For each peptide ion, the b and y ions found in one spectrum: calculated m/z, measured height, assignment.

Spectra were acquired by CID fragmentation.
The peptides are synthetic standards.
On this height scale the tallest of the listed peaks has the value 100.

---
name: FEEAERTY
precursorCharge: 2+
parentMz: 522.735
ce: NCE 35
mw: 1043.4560
mzs: [182.081, 277.118, 283.129, 406.161, 432.198, 439.230, 449.201, 477.198, 568.273, 606.241, 639.310, 762.342, 768.352, 863.389, 897.395]
intensities: [6, 72, 8, 18, 9, 14, 3, 11, 19, 4, 35, 11, 100, 12, 5]
assignment: ["y1+", "b2+", "y2+", "b3+", "b7++", "y3+", "y7++", "b4+", "y4+", "b5+", "y5+", "b6+", "y6+", "b7+", "y7+"]

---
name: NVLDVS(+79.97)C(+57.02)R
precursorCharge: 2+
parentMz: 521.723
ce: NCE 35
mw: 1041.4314
mzs: [175.119, 214.119, 301.112, 327.203, 335.150, 358.625, 415.167, 442.230, 464.702, 502.148, 541.298, 601.216, 708.296, 716.243, 829.327, 868.327]
intensities: [17, 35, 2, 20, 4, 2, 10, 10, 9, 24, 10, 12, 7, 37, 100, 3]
assignment: ["y1+", "b2+", "y4++", "b3+", "y2+", "y5++", "y6++", "b4+", "y7++", "y3+", "b5+", "y4+", "b6+", "y5+", "y6+", "b7+"]

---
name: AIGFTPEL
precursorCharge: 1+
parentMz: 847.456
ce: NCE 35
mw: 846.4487
mzs: [358.197, 459.245, 490.266, 587.319, 606.313, 663.335, 716.361, 776.419]
intensities: [100, 39, 53, 3, 3, 10, 39, 2]
assignment: ["y3+", "y4+", "b5+", "b6+", "y5+", "y6+", "b7+", "y7+"]

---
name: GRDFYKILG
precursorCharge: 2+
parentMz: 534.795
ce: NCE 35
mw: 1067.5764
mzs: [189.123, 302.207, 329.157, 370.721, 384.195, 430.302, 440.737, 476.225, 497.279, 506.285, 639.289, 740.434, 767.383, 855.461, 880.468]
intensities: [4, 3, 4, 1, 6, 4, 100, 5, 82, 22, 22, 3, 44, 1, 21]
assignment: ["y2+", "y3+", "b3+", "y6++", "b6++", "y4+", "b7++", "b4+", "b8++", "y8++", "b5+", "y6+", "b6+", "y7+", "b7+"]

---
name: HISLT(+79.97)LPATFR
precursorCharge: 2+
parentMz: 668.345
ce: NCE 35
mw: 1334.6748
mzs: [251.150, 296.166, 316.644, 322.187, 338.182, 352.708, 373.186, 421.712, 423.235, 443.215, 451.266, 457.231, 494.272, 499.757, 507.755, 543.273, 581.289, 591.325, 599.815, 632.280, 704.409, 745.364, 842.417, 885.423, 913.454, 998.507, 1014.502, 1085.539, 1161.570, 1198.623]
intensities: [88, 11, 4, 8, 8, 15, 12, 7, 22, 4, 29, 3, 15, 7, 8, 8, 21, 100, 35, 24, 96, 25, 7, 9, 10, 11, 3, 90, 8, 4]
assignment: ["b2+", "y5++", "b5++", "y2+", "b3+", "y6++", "b6++", "b7++", "y3+", "y7++", "b4+", "b8++", "y4+", "y8++", "b9++", "y9++", "b10++", "y5+", "y10++", "b5+", "y6+", "b6+", "b7+", "y7+", "b8+", "y8+", "b9+", "y9+", "b10+", "y10+"]

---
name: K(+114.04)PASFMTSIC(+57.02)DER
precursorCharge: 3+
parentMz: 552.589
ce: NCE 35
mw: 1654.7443
mzs: [175.119, 290.113, 304.162, 323.171, 340.198, 346.655, 388.692, 390.171, 411.235, 419.188, 439.215, 440.695, 482.731, 498.267, 506.215, 539.273, 579.219, 579.750, 619.289, 623.266, 645.336, 658.784, 676.802, 692.303, 741.324, 776.376, 779.335, 877.424, 880.383, 964.456, 1077.540]
intensities: [3, 6, 27, 1, 2, 12, 10, 13, 3, 17, 15, 26, 13, 4, 7, 40, 100, 24, 10, 1, 10, 4, 13, 29, 5, 16, 24, 20, 14, 4, 1]
assignment: ["y1+", "y4++", "y2+", "b5++", "b2+", "y5++", "b6++", "y6++", "b3+", "y3+", "b7++", "y7++", "b8++", "b4+", "y8++", "b9++", "y4+", "y9++", "b10++", "y10++", "b5+", "y11++", "b11++", "y5+", "b12++", "b6+", "y6+", "b7+", "y7+", "b8+", "b9+"]

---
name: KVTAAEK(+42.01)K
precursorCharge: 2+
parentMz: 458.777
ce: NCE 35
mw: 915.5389
mzs: [147.113, 200.631, 228.171, 259.153, 294.671, 300.671, 317.218, 329.218, 345.195, 385.724, 394.729, 400.255, 446.261, 471.293, 517.298, 588.335, 600.335, 689.383, 770.441, 788.451]
intensities: [4, 2, 9, 1, 2, 2, 39, 5, 3, 5, 6, 5, 23, 4, 18, 17, 26, 100, 10, 55]
assignment: ["y1+", "b4++", "b2+", "y4++", "y5++", "b6++", "y2+", "b3+", "y6++", "b7++", "y7++", "b4+", "y3+", "b5+", "y4+", "y5+", "b6+", "y6+", "b7+", "y7+"]

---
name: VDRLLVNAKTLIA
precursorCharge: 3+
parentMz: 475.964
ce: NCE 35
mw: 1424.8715
mzs: [203.139, 348.724, 365.727, 371.204, 405.745, 415.261, 417.271, 441.264, 528.345, 545.366, 555.835, 597.372, 612.377, 616.403, 663.909, 668.919, 696.440, 730.446, 810.483, 881.520]
intensities: [2, 9, 8, 1, 4, 3, 1, 4, 1, 4, 1, 9, 42, 4, 1, 100, 11, 11, 1, 6]
assignment: ["y2+", "b6++", "y7++", "b3+", "b7++", "y8++", "y4+", "b8++", "y10++", "y5+", "b10++", "b5+", "b11++", "y6+", "y12++", "b12++", "b6+", "y7+", "b7+", "b8+"]

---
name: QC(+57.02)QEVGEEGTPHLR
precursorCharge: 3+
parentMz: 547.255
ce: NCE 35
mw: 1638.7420
mzs: [175.119, 213.135, 261.661, 288.203, 289.096, 312.185, 340.696, 405.217, 417.155, 425.262, 469.738, 498.249, 522.315, 612.304, 623.362, 645.266, 676.780, 680.384, 702.288, 733.322, 756.349, 809.426, 831.330, 960.373]
intensities: [5, 3, 17, 3, 5, 5, 10, 16, 5, 6, 6, 100, 71, 22, 6, 8, 16, 17, 5, 6, 5, 8, 5, 2]
assignment: ["y1+", "y3++", "y4++", "y2+", "b2+", "y5++", "y6++", "y7++", "b3+", "y3+", "y8++", "y9++", "y4+", "y11++", "y5+", "b5+", "b12++", "y6+", "b6+", "b13++", "y13++", "y7+", "b7+", "b8+"]

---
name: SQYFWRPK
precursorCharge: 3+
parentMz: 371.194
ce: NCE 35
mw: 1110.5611
mzs: [216.098, 293.677, 400.267, 448.742, 512.772, 586.346]
intensities: [13, 2, 1, 100, 6, 5]
assignment: ["b2+", "y4++", "y3+", "y6++", "y7++", "y4+"]